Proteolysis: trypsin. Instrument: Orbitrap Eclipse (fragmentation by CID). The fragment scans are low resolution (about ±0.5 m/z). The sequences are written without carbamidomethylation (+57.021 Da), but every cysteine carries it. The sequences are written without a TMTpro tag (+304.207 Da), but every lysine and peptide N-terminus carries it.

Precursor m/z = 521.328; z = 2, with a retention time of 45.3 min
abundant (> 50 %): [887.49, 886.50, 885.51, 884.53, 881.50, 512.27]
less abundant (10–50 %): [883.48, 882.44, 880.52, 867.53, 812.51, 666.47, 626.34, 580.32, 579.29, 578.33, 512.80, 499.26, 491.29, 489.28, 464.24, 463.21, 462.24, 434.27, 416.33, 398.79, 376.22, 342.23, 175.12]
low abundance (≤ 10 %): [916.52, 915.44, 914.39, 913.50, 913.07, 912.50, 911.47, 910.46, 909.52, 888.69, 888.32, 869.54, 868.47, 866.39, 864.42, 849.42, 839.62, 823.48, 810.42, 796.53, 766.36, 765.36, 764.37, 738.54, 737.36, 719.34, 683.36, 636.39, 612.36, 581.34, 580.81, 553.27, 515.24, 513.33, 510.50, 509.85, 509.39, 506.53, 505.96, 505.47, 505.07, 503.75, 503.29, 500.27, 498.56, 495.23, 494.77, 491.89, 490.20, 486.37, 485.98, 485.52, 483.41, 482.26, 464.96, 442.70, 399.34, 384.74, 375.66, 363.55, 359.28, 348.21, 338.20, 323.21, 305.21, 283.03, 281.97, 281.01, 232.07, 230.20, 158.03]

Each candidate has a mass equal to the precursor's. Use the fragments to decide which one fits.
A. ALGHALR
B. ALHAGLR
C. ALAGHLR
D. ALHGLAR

D.

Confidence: very strong
Interpreted peaks: y1 175.12, y3-17 or b4(2+) 342.23, a1 348.21, b1 376.22, b5(2+) 398.79, y4 416.33, b6(2+) 434.27, b2 489.28, b2+i 490.20, prec-18(2+) 512.27, y5 553.27, b3 626.34, y6 666.47, b5 796.53, b6 867.53, b6+i 868.47